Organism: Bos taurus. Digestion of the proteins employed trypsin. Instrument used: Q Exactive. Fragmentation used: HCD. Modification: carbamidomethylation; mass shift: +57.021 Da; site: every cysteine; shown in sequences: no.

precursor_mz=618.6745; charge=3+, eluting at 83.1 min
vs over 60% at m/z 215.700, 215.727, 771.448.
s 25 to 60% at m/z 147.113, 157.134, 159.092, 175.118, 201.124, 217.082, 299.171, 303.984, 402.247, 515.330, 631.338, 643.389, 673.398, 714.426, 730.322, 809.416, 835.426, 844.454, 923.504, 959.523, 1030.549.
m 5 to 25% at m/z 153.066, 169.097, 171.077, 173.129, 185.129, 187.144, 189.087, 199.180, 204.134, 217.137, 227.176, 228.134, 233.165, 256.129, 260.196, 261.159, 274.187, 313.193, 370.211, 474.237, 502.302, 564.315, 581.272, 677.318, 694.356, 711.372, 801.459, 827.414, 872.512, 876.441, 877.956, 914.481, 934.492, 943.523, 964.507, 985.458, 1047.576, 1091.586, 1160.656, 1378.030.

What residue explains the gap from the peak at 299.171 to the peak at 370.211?
Gap of 71.040 observed, consistent with residue mass 71.037 for alanine (A).

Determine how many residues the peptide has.
It contains 17 residues.

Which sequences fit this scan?
ALNALNNLSVNVENQIK
Confidence: 99%

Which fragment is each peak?
  844.454 y7
  1030.549 y9
  157.134 a2
  147.113 y1
  631.338 y5
  299.171 b3
  943.523 y8
  260.196 y2
  694.356 b7-NH3
  827.414 y7-NH3
  711.372 b7
  185.129 b2
  502.302 y4
  370.211 b4

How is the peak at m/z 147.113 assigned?
The m/z 147.113 peak is y1, meaning the last residue (K), charge 1+.